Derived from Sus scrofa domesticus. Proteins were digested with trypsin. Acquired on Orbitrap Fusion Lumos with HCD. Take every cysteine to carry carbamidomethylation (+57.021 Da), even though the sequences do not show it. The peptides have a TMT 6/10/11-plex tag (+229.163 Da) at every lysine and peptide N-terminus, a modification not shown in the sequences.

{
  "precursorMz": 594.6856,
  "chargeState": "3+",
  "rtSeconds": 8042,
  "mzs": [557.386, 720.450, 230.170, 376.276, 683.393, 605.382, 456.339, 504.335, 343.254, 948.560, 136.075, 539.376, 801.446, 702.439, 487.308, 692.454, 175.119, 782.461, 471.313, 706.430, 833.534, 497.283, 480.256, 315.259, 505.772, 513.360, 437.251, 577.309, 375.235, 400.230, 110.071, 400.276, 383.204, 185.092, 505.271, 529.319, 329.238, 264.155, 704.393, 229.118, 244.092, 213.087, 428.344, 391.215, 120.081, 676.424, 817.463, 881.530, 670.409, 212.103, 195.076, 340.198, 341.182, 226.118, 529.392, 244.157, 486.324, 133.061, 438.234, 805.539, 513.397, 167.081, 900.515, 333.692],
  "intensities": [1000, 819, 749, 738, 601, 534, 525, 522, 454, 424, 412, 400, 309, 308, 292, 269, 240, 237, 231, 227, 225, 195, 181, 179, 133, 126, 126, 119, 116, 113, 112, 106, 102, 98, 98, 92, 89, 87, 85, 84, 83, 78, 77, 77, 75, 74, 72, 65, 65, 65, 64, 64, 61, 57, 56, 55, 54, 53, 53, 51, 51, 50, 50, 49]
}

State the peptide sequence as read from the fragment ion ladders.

The uncharged mass of the precursor at m/z 594.6856 (3+) is 1781.035 Da.

y series, C-terminal end first, starting from the mass of water plus a proton (19.018):
y1 376.276: +357.258 = K(+229.16)
y2 504.335: +128.059 = Q
y3 605.382: +101.047 = T
y4 706.430: +101.048 = T
From the last y ion to the intact peptide (MH+): 1075.61 = an unassigned stretch

b series from the N-terminal end, starting value H+ (1.007):
b1 343.254: +342.247 = L/I with the terminal +229.16
b2 456.339: +113.085 = L/I
b3 557.386: +101.047 = T
b4 720.450: +163.064 = Y
b5 833.534: +113.084 = L/I
b6 948.560: +115.026 = D

Given the precursor mass, the b ion at 948.560 and the y ion at 706.430 break bonds that are 128.06 apart: Q

Match: LITYLDQTTQK, calculated mass 1781.034 Da. The mass differences alone cannot distinguish L from I.

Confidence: near certain
What each peak is: 136.075 imm. Y, 229.118 int LD, 230.170 whole tag, 244.092 int DQ, 244.157 y2-NH3^2+, 315.259 a1, 343.254 b1, 376.276 y1, 428.344 a2, 456.339 b2, 486.324 y2-H2O, 487.308 y2-NH3, 504.335 y2, 529.392 a3, 539.376 b3-H2O, 557.386 b3, 605.382 y3, 692.454 a4, 702.439 b4-H2O, 706.430 y4, 720.450 b4, 805.539 a5, 817.463 y5-NH3, 833.534 b5, 948.560 b6
Probable co-eluting peptide: VAAPDVVVPTLDTVR, charge 3, m/z 594.35; its peaks: 175.119 y1, 375.235 y3, 400.276 b2, 471.313 b3, 683.393 b5, 704.393 y6, 782.461 b6, 801.446 y7, 881.530 b7, 900.515 y8